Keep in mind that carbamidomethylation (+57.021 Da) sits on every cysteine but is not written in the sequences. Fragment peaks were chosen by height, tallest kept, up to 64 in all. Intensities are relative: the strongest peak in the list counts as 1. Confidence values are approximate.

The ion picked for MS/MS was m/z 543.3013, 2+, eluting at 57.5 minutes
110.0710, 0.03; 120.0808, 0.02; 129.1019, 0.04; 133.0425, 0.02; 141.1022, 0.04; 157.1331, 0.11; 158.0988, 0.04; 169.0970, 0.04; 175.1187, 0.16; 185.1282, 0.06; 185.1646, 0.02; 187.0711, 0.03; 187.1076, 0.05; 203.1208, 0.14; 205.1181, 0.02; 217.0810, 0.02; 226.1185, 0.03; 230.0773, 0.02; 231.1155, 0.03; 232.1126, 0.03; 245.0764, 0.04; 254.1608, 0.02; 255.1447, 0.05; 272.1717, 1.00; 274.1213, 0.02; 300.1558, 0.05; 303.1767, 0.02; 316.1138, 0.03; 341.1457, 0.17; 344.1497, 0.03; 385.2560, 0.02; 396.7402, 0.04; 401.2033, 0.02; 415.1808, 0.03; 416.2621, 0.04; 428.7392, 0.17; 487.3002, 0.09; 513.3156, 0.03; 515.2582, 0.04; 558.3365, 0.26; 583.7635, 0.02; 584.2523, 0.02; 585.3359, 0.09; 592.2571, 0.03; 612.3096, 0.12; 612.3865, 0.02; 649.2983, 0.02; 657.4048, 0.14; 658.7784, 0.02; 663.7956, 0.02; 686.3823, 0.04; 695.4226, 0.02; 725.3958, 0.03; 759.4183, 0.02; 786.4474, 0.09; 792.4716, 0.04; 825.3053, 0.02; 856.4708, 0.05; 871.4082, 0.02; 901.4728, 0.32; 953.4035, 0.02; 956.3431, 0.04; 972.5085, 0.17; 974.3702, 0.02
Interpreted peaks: 175.12 y(1), 303.18 y(2), 416.26 y(3), 487.30 y(4), 558.34 y(5), 657.40 y(6), 786.45 y(7), 901.47 y(8), 972.51 y(9), 185.13 b(2), 300.16 b(3), 157.13 a(2), 316.11 int. ADE, 415.18 int. ADEV
ID: IADEVAALQR [very strong]
Monoisotopic mass: 1084.5877 Da | Error: +0.3 ppm | Explained intensity: 35% | Bond coverage: 9 of 9 | Neutral mass: 1084.588 Da
Likely also present: NDPM[+15.9949]VQIPR, 2+, precursor 543.27. Ions: 230.08 b(2), 272.17 y(2), 385.26 y(3), 513.32 y(4), 612.39 y(5), 759.42 y(6), 856.47 y(7)

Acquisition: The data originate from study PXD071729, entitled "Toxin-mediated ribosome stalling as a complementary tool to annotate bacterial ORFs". The biological material was derived from Mycobacterium tuberculosis H37Rv. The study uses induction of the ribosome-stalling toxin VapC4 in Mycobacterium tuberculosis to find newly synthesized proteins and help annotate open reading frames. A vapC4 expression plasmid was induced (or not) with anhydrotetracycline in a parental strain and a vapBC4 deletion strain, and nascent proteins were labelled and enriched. Proteins were proteolysed with trypsin. Tandem mass spectra were obtained on Orbitrap Eclipse.